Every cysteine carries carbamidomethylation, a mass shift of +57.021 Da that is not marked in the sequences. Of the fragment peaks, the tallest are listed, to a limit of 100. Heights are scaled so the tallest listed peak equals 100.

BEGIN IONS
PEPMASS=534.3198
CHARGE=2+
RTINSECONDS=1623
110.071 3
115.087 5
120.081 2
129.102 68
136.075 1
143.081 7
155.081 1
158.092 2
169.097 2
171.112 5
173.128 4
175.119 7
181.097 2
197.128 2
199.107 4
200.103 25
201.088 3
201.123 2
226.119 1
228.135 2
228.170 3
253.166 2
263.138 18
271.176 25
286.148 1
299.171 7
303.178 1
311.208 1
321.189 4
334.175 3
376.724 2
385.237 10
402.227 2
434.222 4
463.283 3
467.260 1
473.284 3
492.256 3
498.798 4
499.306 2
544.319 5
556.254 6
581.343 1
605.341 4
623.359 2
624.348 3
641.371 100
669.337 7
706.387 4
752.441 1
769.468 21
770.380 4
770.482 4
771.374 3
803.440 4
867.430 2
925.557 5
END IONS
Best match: AAGVKPAGLGAR, 0.99
Molecular formula: C46H82N16O13
Calculated mass: 1066.6247 Da
Mass error: +0.3 ppm
Intensity explained: 60%
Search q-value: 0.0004
Precursor neutral mass: 1066.625 Da
Specificity: one end was not made by the enzyme
Order taken from the database: G8-L9, G10-A11
Explained peaks:
115.087,a2
143.081,b2
158.092,y1-NH3
169.097,int(PA)
171.112,int(GL)
175.119,y1
200.103,b3
226.119,int(PAG)
228.135,int(AGV)
228.170,int(VK)
271.176,a4
286.148,y3-NH3
299.171,b4
303.178,y3
321.189,y7(2+)
376.724,y8-NH3(2+)
385.237,y8(2+)
463.283,y10(2+)
467.260,int(PAGLGA)
473.284,y5
498.798,y11(2+)
544.319,y6
624.348,y7-NH3
641.371,y7
752.441,y8-NH3
769.468,y8
925.557,y10

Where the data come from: The digesting enzyme was trypsin. The mass spectrometer used was Q Exactive, with HCD as the fragmentation method.